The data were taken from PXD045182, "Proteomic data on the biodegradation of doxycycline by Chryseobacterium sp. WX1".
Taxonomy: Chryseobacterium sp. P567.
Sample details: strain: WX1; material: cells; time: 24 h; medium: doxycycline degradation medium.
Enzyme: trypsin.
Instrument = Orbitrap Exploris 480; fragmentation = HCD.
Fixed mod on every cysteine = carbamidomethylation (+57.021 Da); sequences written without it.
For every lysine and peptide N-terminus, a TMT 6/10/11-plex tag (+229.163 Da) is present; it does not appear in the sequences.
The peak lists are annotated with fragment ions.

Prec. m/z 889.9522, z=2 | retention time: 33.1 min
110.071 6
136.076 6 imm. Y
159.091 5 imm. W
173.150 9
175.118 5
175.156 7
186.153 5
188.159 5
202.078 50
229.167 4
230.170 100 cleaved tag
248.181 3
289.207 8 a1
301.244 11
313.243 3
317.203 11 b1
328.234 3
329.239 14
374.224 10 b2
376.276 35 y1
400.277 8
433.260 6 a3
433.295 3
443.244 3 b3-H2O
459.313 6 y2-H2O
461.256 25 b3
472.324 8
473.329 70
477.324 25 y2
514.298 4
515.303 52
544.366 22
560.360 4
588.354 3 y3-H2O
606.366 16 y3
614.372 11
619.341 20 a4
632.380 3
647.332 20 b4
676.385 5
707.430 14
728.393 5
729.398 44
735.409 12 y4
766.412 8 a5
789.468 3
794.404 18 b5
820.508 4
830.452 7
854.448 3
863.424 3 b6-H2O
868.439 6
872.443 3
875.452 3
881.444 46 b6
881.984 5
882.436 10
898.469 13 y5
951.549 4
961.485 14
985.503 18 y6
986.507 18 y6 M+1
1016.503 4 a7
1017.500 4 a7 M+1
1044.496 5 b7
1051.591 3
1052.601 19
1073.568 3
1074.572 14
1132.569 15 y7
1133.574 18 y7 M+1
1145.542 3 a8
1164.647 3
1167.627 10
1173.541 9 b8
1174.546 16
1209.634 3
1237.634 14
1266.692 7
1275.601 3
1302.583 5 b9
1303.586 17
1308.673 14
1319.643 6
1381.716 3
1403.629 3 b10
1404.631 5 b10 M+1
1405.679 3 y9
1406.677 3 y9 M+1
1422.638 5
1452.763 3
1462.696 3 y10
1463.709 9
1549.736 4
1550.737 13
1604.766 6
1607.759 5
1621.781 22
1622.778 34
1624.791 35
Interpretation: SGSWFSYEETK
Estimated confidence: 99%
Modifications: only the fixed ones
Calculated monoisotopic mass: 1777.8929 Da
Precursor error: -1.7 ppm
Bonds covered: 10 of 10
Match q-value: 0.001